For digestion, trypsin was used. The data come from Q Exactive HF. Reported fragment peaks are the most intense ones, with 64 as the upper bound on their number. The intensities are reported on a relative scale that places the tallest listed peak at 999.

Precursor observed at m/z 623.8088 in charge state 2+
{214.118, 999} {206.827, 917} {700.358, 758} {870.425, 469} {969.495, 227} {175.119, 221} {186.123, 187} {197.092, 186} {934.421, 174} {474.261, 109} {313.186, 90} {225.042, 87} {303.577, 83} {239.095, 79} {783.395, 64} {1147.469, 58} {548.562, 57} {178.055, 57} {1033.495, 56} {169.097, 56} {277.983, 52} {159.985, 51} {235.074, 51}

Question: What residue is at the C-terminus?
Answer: R = arginine.

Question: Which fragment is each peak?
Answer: y1+ at 175.119, a2+ at 186.123, b2-NH3+ at 197.092, b2+ at 214.118, int(SM[+15.9949]) at 235.074, b3+ at 313.186, y4+ at 474.261, y6+ at 700.358, y7-CH4SO+ at 783.395, y8-CH4SO+ at 870.425, y8+ at 934.421, y9-CH4SO+ at 969.495, y9+ at 1033.495

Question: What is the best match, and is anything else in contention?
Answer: VNVSM[+15.9949]PEVAER (prob. 0.99)